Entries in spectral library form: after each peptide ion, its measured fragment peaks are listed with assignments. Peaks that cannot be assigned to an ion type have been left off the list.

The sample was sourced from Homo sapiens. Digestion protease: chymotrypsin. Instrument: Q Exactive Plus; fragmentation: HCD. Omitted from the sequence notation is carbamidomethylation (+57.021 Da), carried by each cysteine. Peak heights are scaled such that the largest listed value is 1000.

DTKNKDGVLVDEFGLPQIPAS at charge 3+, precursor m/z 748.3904
101.071 ... 27 [immonium Q]
120.081 ... 145 [immonium F]
159.077 ... 29 [y2-H2O]
177.087 ... 39 [y2]
217.082 ... 33 [b2]
256.129 ... 137 [y3-H2O]
274.140 ... 1000 [y3]
328.188 ... 23 [LVD internal]
339.203 ... 188 [LPQ internal]
387.225 ... 44 [y4]
449.167 ... 56 [DEFG internal]
612.338 ... 31 [y6]
702.338 ... 24 [b6]
759.875 ... 47 [b14 2+]
807.906 ... 33 [b15-NH3 2+]
816.415 ... 108 [b15 2+]
858.431 ... 44 [b8]
920.472 ... 24 [b17-NH3 2+]
928.974 ... 106 [b17 2+]
971.517 ... 69 [b9]
985.517 ... 43 [b18 2+]
1070.581 ... 42 [b10]
1631.835 ... 79 [b15]
Confidence: 0.99